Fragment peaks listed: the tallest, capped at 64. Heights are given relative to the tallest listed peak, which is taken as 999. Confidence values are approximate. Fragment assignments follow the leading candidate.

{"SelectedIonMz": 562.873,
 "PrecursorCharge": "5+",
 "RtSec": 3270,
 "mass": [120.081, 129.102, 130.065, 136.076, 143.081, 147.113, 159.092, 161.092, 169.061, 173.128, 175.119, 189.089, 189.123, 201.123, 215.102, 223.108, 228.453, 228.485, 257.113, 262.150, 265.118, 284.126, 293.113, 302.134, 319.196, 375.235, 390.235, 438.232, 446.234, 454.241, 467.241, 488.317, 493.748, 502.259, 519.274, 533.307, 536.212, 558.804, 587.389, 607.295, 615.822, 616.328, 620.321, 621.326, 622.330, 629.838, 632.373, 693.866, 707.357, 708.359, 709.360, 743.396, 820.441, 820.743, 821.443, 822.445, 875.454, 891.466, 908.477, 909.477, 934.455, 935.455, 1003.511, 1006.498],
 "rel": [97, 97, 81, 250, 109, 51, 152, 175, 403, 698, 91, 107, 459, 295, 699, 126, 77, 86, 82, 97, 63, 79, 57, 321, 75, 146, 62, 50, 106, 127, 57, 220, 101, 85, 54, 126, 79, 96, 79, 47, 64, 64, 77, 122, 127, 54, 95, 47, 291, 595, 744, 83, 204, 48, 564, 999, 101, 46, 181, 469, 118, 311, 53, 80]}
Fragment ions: 136.076 = immonium Y; 908.477 = y15++; 161.092 = a2+; 159.092 = immonium W; 533.307 = y4+; 189.089 = b2+; 493.748 = y8-NH3++; 875.454 = y7+; 120.081 = immonium F; 558.804 = y9++; 632.373 = y5+; 175.119 = y1+; 502.259 = y8++; 743.396 = y6-H2O+; 616.328 = y10++ isotope; 615.822 = y10++; 1003.511 = y8+; 438.232 = y7++
Possible sequences: {"TSYEEFTHKDGVWNLQNEVTKER": "90%"}
Modifications: none; Formula: C123H184N34O42; Theoretical neutral mass: 2809.3307 Da; Bond coverage: 9 of 22; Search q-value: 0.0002; Taxon: Homo sapiens; Observed mass: 2809.329 Da; Stretches of unproven order: T1-S2, Y3-H8, K9-W13, N17-E18, T20-E22

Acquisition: Material from Homo sapiens was analysed. Experimental condition: strain: HEK-293T; material: nuclear extract; extract: mNeonGreen-Trap immunoprecipitation. Protease: trypsin. These are HCD spectra acquired on Orbitrap Exploris 480.